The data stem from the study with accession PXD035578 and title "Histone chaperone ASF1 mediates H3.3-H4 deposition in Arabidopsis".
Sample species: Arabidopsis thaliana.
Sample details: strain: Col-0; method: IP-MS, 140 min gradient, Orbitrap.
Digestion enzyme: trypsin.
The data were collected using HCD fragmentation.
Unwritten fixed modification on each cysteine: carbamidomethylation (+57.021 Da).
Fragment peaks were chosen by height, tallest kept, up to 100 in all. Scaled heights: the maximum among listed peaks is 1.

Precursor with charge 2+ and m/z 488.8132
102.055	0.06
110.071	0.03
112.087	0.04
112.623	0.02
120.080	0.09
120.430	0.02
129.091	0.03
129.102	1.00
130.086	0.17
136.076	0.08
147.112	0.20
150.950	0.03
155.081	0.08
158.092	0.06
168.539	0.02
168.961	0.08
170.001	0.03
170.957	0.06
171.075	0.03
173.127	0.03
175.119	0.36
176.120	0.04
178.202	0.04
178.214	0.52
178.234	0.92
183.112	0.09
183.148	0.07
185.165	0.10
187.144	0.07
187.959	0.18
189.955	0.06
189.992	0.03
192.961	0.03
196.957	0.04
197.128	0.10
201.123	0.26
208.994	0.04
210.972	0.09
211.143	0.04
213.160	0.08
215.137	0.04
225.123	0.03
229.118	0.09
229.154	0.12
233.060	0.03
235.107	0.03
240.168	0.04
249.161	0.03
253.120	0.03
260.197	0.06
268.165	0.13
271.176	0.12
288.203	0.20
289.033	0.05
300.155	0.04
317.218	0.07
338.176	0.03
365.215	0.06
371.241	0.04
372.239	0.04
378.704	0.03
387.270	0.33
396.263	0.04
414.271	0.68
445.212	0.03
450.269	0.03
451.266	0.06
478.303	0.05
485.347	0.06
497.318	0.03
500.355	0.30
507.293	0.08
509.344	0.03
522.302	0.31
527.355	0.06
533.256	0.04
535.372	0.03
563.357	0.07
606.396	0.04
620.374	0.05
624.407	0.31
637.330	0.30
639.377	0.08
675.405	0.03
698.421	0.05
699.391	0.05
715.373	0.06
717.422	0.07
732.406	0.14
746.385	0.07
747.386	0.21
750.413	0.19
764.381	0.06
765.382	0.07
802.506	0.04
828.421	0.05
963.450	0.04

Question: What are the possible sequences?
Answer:
1. [Gln->pyro-Glu]-QLKPLPGLK (near certain)

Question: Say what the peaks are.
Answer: y1+ at 147.112, y2+ at 260.197, y3+ at 317.218, y4+ at 414.271, y5+ at 527.355, y6+ at 624.407, b2+ at 225.123, b4+ at 450.269, b5+ at 563.357, b7+ at 717.422, y1-H2O+ at 129.102, y1-NH3+ at 130.086, y4-H2O+ at 396.263, a2+ at 197.128

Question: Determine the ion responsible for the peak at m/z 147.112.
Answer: The ion y1+ gives the peak at m/z 147.112; it corresponds to the last residue (K), charge 1+.